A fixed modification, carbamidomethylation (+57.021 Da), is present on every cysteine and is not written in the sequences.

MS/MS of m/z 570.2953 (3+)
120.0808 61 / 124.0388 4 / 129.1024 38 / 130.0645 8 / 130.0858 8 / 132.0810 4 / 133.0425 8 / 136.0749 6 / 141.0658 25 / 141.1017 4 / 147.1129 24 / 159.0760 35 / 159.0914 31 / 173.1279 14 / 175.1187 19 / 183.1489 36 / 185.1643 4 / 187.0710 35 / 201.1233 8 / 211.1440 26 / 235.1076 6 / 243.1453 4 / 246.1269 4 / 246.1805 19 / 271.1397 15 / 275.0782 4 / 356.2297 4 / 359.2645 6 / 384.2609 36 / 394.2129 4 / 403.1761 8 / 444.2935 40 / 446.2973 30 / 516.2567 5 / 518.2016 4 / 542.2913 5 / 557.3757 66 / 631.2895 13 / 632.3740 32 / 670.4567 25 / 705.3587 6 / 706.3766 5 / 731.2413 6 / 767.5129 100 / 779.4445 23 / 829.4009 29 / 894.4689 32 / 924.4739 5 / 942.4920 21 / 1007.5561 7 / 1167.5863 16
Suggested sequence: GELK(+114.04)CLDFWSLVK
Estimated probability: 99%
Modified residues: a diglycine remnant of ubiquitin on K4 | Formula: C78H121N19O22S | Theoretical neutral mass: 1707.8654 Da | Precursor error: -0.8 ppm | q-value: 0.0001 | Protein: Interferon gamma inducible protein 47 (Ifi47, Q99M59) | Position in protein: 348-360 | Protein's organism: Mus musculus | Stretches of unproven order: G1-E2
Peak labels: 120.0808 [imm F]; 129.1024 [y1-H2O+]; 130.0858 [y1-NH3+]; 133.0425 [imm C(cam)]; 147.1129 [y1+]; 159.0760 [a2+]; 159.0914 [imm W]; 187.0710 [b2+]; 246.1805 [y2+]; 359.2645 [y3+]; 446.2973 [y4+]; 516.2567 [internal LK(+114.04)C]; 542.2913 [b4+]; 631.2895 [internal K(+114.04)CLD]; 632.3740 [y5+]; 705.3587 [y10++]; 779.4445 [y6+]; 894.4689 [y7+]; 1007.5561 [y8+]; 1167.5863 [y9+]

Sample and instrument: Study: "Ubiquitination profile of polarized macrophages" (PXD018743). Taxon: Mus musculus. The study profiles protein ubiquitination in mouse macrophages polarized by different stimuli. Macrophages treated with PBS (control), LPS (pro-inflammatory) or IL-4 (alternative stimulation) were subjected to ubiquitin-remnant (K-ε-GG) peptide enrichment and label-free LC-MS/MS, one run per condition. The sample: material: macrophages; treatment: lipopolysaccharide; extract: K-ε-GG ubiquitin remnant peptide enrichment. Enzymatic digestion was performed using trypsin. Tandem mass spectra were obtained on Q Exactive by means of HCD fragmentation.